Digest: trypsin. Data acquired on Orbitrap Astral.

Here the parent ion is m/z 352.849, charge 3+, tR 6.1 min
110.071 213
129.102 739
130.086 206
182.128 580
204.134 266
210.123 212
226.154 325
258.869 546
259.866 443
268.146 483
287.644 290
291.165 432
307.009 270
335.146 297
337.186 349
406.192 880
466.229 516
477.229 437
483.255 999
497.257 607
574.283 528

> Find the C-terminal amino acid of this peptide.
The residue is lysine (K).

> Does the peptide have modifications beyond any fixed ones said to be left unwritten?
No, nothing to report.

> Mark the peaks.
204.134 y_2 +GK; 291.165 y_3 +S; 406.192 y_4 +D; 477.229 y_5 +A; 574.283 y_6 +P; 287.644 y_6^2+; 226.154 b_2 +KP; 483.255 b_4 +EQ; 129.102 y_1-H2O; 130.086 y_1-NH3; 337.186 b_3-H2O; 466.229 b_4-NH3

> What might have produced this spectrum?
KPEQPADSGK
Confidence: 0.99
Competing matches: none

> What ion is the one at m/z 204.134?
At m/z 204.134 the ion is y_2, which denotes the last 2 residues (GK), charge 1+.

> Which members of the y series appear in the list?
y2, y3, y4, y5 and y6.